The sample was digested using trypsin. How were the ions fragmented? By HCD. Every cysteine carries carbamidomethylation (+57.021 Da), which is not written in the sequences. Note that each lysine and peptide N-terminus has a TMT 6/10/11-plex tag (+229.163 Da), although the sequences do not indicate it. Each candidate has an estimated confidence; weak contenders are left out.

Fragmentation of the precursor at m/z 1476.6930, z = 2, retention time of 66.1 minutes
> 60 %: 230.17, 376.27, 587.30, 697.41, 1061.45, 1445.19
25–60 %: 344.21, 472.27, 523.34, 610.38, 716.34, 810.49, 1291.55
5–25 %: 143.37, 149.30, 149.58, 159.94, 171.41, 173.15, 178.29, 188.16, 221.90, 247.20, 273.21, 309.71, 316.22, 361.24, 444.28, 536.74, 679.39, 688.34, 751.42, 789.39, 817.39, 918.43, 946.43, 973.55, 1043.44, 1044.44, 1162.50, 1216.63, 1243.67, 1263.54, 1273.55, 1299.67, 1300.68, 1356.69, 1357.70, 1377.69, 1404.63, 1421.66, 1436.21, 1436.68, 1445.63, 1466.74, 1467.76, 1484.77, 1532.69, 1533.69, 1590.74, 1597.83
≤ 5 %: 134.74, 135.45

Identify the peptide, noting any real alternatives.
NQDETEDTELQGM(+15.99)NEYLSSFK
P(correct): 99%
Alternative assignments: nothing close

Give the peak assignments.
whole tag at 230.17; a(1)+ at 316.22; b(1)+ at 344.21; y(1)+ at 376.27; a(2)+ at 444.28; b(2)+ at 472.27; y(2)+ at 523.34; b(3)+ at 587.30; y(3)+ at 610.38; y(4)-H2O+ at 679.39; a(4)+ at 688.34; y(4)+ at 697.41; b(4)+ at 716.34; a(5)+ at 789.39; y(5)+ at 810.49; b(5)+ at 817.39; a(6)+ at 918.43; b(6)+ at 946.43; y(6)+ at 973.55; b(7)+ at 1061.45; b(8)+ at 1162.50; y(8)+ at 1216.63; a(9)+ at 1263.54; b(9)-H2O+ at 1273.55; b(9)+ at 1291.55; y(9)-CH4SO+ at 1299.67; y(9)-CH4SO+ iso1 at 1300.68; y(10)-CH4SO+ at 1356.69; y(10)-CH4SO+ iso1 at 1357.70; b(10)+ at 1404.63; b(11)+ at 1532.69; b(11)+ iso1 at 1533.69; y(12)-CH4SO+ at 1597.83

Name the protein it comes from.
Chromodomain-helicase-DNA-binding protein 4 (CHD4, Q14839, Homo sapiens), residues 1261 to 1281 (not unique: other genes encoding it, 1).

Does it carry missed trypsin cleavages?
None.

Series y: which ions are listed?
y1, y2, y3, y4, y5, y6 and y8.

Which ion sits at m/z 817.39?
The peak at m/z 817.39 belongs to b(5)+, i.e. the first 5 residues (NQDET), charge 1+.